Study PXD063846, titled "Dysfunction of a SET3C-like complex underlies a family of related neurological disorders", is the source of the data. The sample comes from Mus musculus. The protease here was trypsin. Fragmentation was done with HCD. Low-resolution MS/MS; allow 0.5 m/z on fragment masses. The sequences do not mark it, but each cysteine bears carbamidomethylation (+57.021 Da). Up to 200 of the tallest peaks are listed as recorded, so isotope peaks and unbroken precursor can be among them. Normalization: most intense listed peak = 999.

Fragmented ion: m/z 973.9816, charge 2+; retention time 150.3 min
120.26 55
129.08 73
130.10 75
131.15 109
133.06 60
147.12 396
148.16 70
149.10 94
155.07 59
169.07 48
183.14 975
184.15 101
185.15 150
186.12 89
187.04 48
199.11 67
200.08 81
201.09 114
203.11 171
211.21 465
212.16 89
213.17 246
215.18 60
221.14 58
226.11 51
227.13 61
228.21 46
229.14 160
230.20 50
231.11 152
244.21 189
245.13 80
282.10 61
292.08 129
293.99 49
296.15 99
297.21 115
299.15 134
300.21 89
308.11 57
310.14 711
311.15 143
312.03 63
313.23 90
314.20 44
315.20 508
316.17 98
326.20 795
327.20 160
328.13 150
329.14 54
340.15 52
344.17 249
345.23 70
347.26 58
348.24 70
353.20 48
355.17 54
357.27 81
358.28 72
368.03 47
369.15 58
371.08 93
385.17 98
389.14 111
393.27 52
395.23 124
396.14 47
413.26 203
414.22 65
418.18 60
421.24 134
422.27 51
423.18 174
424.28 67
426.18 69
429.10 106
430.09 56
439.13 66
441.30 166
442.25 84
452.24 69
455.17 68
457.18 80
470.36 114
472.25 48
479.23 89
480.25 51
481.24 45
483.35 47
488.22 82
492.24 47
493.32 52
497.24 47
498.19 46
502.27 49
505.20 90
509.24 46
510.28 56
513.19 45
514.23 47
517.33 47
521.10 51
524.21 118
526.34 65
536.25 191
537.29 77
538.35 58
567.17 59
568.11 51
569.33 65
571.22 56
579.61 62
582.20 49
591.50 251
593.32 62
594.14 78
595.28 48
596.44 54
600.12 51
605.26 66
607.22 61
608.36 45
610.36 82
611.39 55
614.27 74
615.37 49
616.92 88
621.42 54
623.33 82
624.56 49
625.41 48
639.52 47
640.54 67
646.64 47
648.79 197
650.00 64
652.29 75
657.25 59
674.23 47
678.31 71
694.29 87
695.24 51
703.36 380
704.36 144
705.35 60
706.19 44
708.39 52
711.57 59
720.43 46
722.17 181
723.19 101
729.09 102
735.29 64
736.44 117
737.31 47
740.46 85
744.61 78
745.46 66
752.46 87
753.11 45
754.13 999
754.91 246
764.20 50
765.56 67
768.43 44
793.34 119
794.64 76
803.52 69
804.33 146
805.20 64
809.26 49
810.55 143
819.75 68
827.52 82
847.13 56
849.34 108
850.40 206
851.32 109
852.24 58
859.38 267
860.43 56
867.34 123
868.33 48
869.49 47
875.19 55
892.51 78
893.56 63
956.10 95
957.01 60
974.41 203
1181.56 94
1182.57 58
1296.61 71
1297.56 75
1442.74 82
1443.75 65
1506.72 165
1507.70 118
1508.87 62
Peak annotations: y1 +K 147.12; y3 +PA 315.20; y4 +W(+3.99) 505.20; y6 +PT 703.36; y7 +F 850.40; y10 +PSM(+15.99) 1181.56; y10(2+) 591.50; y11 +D 1296.61; y11(2+) 648.79; y13 +PI 1506.72; y13(2+) 754.13; y14(2+) +L 810.55; b2 +ET 231.11; b3 +P 328.13; b4 +L 441.30; b13 1442.74; y1-18 129.08; y1-17 130.10; y2-18 200.08; y2-17 201.09; y3-18 297.21; y4-17 488.22; b2-18 213.17; b3-18 310.14; b4-18 423.18; a2 203.11; a4 413.26; a5 510.28; a6 623.33; b4-18 M+1 424.28; y6 M+1 704.36; y7 M+1 851.32; y10 M+1 1182.57; b13 M+1 1443.75; y13 M+1 1507.70
Match: ETPLPIDPSM(+15.99)FPTW(+3.99)PAK (prob. 0.90)
Modifications: oxidation on M10 and oxidation to kynurenine on W14; Chemical formula: C90H135N19O27S; Error: -0.5 ppm; Bond coverage: 10 of 16; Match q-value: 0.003; Precursor neutral mass: 1945.949 Da; Stretches of unproven order: E1-T2, P5-I6, P8-M10, P12-T13, P15-A16